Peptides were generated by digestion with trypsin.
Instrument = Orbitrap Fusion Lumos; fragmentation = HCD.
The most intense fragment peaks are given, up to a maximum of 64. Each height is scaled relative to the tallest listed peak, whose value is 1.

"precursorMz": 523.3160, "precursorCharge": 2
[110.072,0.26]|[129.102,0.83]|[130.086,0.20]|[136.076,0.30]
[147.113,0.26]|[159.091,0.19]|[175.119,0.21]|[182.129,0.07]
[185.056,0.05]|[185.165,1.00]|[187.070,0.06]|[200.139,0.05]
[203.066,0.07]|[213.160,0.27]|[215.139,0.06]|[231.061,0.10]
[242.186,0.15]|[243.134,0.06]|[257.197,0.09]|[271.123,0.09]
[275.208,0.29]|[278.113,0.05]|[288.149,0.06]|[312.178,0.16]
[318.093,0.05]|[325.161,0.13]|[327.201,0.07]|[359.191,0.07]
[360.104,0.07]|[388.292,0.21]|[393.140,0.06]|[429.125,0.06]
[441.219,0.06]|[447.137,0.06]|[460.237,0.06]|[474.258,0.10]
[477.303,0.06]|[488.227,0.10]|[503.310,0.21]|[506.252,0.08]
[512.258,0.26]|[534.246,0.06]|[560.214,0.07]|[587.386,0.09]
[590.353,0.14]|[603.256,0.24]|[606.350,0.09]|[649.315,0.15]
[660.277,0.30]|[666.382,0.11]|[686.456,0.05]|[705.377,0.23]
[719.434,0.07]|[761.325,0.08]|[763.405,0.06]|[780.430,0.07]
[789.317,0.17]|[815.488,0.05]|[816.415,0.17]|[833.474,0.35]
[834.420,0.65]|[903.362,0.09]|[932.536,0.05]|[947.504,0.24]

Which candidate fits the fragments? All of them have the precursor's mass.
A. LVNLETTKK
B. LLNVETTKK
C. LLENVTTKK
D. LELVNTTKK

A, which is LVNLETTKK. Count the b and y ions that match: 9 for A, 5 for B, 4 for C and 5 for D.

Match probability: 0.99
Assigned peaks:
y1-18: 129.10
y1-17: 130.09
y1: 147.11
a2: 185.17
b2: 213.16
y2-18: 257.20
y2: 275.21
b3: 327.20
int ETTK: 460.24
y4: 477.30
y5: 606.35
y6: 719.43
y7: 833.47
y8: 932.54
Apparently also in the isolation window: VLEDSDLKK, charge 2, m/z 523.79; its peaks: y3 388.29, y5 590.35, y6 705.38, y7 834.42, y8 947.50